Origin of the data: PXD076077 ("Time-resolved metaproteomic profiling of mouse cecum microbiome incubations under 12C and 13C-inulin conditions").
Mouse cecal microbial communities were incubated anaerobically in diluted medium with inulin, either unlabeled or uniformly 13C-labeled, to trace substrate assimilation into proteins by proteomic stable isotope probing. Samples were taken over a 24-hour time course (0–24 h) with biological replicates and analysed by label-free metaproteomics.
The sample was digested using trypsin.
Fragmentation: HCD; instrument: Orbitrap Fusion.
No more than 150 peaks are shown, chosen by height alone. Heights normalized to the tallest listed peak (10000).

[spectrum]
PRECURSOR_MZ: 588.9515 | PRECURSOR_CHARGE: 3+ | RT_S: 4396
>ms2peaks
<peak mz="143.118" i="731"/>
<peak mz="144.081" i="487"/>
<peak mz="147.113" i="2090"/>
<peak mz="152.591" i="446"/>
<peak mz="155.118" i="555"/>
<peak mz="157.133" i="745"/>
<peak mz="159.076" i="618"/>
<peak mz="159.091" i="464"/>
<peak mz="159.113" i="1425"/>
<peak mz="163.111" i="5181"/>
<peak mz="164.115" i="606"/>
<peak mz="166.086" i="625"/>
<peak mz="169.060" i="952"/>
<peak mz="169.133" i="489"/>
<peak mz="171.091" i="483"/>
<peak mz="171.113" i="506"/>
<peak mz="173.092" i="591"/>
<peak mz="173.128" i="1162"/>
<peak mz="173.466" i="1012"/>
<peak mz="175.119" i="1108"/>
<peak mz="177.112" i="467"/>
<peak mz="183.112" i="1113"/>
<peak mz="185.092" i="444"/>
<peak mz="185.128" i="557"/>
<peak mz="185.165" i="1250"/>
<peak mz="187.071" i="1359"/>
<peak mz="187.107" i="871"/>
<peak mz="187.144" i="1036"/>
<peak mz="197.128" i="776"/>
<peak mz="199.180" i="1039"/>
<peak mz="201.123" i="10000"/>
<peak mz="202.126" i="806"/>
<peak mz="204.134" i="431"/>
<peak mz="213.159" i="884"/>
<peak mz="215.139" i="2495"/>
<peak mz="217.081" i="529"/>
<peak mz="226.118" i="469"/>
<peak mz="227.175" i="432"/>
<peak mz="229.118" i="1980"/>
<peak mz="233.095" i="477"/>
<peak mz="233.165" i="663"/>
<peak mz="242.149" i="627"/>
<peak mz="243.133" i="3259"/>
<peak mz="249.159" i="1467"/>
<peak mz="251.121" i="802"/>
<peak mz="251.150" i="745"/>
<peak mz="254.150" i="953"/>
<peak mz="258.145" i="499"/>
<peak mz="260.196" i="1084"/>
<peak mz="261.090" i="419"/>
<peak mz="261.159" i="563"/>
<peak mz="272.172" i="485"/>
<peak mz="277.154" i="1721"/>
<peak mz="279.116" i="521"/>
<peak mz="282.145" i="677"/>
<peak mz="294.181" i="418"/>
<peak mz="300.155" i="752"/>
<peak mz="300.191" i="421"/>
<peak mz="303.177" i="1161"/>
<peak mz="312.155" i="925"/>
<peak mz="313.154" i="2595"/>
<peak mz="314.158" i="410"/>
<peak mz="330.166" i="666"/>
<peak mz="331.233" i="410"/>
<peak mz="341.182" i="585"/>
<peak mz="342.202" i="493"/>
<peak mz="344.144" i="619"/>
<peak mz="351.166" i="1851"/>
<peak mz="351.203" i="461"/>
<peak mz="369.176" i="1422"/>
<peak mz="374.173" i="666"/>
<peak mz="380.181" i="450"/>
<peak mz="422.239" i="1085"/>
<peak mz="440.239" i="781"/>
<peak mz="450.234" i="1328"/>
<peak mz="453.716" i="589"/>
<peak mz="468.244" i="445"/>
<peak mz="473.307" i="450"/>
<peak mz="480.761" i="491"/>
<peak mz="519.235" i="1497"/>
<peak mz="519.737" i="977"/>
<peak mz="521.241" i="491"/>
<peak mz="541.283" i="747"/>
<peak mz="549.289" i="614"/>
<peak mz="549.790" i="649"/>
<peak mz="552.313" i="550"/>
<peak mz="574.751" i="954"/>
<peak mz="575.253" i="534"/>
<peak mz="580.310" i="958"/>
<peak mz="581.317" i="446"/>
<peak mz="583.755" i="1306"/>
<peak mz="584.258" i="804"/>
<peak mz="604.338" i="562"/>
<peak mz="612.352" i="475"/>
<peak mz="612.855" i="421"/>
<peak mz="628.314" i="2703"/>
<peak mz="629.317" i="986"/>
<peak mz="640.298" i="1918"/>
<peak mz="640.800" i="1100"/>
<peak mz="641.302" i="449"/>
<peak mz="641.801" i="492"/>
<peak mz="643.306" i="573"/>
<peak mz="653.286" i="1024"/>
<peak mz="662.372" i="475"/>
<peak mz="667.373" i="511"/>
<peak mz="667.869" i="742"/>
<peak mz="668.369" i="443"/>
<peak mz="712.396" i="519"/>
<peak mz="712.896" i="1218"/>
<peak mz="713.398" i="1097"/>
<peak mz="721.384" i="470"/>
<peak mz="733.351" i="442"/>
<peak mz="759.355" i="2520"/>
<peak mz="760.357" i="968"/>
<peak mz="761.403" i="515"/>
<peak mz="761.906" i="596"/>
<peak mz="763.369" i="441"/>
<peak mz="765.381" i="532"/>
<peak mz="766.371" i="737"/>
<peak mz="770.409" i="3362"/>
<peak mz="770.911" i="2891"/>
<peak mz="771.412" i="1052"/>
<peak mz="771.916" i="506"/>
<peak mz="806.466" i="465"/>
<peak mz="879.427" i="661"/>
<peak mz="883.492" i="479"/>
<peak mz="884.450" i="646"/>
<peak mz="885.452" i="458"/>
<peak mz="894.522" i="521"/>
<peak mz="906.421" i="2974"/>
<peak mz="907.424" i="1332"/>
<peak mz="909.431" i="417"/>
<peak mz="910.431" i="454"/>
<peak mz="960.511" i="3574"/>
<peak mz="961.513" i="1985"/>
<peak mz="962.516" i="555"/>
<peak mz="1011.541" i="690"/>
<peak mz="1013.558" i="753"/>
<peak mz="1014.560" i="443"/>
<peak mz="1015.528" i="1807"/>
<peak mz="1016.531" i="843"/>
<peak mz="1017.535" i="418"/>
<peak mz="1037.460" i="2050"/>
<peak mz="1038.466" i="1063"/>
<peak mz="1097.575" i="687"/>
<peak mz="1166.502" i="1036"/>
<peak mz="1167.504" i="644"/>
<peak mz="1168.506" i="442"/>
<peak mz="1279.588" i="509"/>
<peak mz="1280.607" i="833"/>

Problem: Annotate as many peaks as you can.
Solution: y1 +R = 175.119, y3 +GA = 303.177, y4 +H = 440.239, y5 +T = 541.283, y6 +S = 628.314, y7 +M = 759.355, y7++ = 380.181, y8 +F = 906.421, y8++ = 453.716, y9 +M = 1037.460, y9++ = 519.235, y10 +E = 1166.502, y10++ = 583.755, y11 +L = 1279.588, y11++ = 640.298, y13++ +SV = 733.351, b2 +EG = 187.071, b3 +L = 300.155, y10-H2O++ = 574.751, b2-H2O = 169.060, b3-H2O = 282.145, b4-H2O = 369.176, b5-H2O = 468.244, a2 = 159.076, internal GLS = 258.145, internal LSV = 300.191, internal VLE = 342.202, internal LEM = 374.173, internal LEMF = 521.241, y9++ isotope = 519.737, y10-H2O++ isotope = 575.253, y10++ isotope = 584.258, y6 isotope = 629.317, y11++ isotope = 640.800, y11++ 2nd isotope = 641.302, y11++ 3rd isotope = 641.801, y7 isotope = 760.357, y8 isotope = 907.424, y9 isotope = 1038.466, y10 isotope = 1167.504, y10 2nd isotope = 1168.506

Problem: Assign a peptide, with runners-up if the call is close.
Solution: EGLSVLEMFMSTHGAR, 99%

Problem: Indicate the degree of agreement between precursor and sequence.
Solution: m/z (calc) = 588.9518; error = -0.5 ppm.

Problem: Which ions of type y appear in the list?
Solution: y1, y3, y4, y5, y6, y7, y8, y9, y10, y11 and y13.

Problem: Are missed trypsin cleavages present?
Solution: Missed cleavages: none.